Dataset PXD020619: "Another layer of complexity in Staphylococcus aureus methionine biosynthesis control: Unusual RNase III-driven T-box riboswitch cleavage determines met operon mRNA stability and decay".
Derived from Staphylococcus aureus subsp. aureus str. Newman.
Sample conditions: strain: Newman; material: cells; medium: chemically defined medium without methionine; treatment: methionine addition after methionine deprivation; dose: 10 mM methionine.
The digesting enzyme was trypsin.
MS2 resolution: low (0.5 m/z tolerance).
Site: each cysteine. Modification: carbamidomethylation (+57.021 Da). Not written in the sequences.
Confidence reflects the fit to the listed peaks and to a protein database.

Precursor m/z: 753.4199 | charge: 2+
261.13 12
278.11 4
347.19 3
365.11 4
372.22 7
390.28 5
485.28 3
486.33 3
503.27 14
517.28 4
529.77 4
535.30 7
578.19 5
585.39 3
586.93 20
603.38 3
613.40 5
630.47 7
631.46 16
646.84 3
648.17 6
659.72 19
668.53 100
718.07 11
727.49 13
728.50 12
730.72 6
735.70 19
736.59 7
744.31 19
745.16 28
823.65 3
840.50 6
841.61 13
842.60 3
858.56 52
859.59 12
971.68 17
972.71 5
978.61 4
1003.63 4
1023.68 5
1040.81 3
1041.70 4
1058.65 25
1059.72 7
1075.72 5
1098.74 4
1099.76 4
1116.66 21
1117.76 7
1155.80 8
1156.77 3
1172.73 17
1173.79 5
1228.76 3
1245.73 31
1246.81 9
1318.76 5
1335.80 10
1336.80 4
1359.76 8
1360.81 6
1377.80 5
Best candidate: AVYNSILNKLENK (prob. 0.99)
PTMs: none
Error: +0.2 ppm
Intensity explained: 73%
Backbone bonds with an ion: 11 of 12
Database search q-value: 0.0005
Order not shown by the fragments: L7-N8
Identified fragments:
- y11++, 668.53
- y7, 858.56
- b11, 1245.73
- y9, 1058.65
- b10, 1116.66
- y10++, 586.93
- y8, 971.68
- y10, 1172.73
- y5, 631.46
- y4, 503.27
- y6-H2O, 727.49
- y7-NH3, 841.61
- y2, 261.13
- y7 M+1, 859.59
- y12++, 718.07
- y11, 1335.80
- b11 M+1, 1246.81
- b12, 1359.76
- b5, 535.30
- b6-H2O, 630.47
- y3-H2O, 372.22
- b10 M+1, 1117.76
- y9 M+1, 1059.72
- b12 M+1, 1360.81
- y7-H2O, 840.50
- y10 M+1, 1173.79
- y5-H2O, 613.40
- y3, 390.28
- y11-NH3, 1318.76
- y8 M+1, 972.71
- y9-NH3, 1041.70
- y11 M+1, 1336.80
- b5-H2O, 517.28
- b10-NH3, 1099.76
- b10-H2O, 1098.74
- b9, 1003.63
- b11-NH3, 1228.76
- y7-NH3 M+1, 842.60
- y4-H2O, 485.28